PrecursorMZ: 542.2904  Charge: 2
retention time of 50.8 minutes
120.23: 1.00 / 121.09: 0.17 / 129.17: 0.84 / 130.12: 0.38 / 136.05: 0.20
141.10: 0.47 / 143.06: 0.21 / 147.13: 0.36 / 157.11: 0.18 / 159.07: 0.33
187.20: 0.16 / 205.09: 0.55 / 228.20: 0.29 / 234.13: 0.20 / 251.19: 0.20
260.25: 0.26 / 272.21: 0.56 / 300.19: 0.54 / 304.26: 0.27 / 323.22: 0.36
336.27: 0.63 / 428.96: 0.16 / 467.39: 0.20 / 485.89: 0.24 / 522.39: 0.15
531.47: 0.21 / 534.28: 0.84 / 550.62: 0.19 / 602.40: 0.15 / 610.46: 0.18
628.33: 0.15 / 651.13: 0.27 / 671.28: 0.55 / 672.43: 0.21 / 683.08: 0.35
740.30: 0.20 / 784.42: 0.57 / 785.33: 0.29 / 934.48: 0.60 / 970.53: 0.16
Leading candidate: IWIHPDFR
Probability correct: 0.98
Modified residues: none; Molecular formula: C53H74N14O11; Theoretical neutral mass: 1082.5661 Da; Precursor error: +0.1 ppm; Share of listed intensity explained: 46%
Assigned peaks: 534.28 is y4; 671.28 is y5; 336.27 is y5 2+; 784.42 is y6; 970.53 is y7; 485.89 is y7 2+; 300.19 is b2; 157.11 is y1-H2O; 304.26 is y2-H2O; 272.21 is a2; 120.23 is imm. F; 159.07 is imm. W; 672.43 is y5 M+1; 785.33 is y6 M+1

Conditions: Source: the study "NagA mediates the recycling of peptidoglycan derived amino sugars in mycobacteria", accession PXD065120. Sample species: Mycolicibacterium smegmatis. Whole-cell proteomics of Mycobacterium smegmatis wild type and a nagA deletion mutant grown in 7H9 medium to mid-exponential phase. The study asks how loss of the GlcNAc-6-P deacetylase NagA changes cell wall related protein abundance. Experimental condition: material: whole cells; medium: Middlebrook 7H9; time: mid-exponential phase (OD600 0.8); genotype: wild type. The proteins underwent trypsin digestion. Recorded on Orbitrap Fusion. MS2 resolution: low (0.5 m/z tolerance).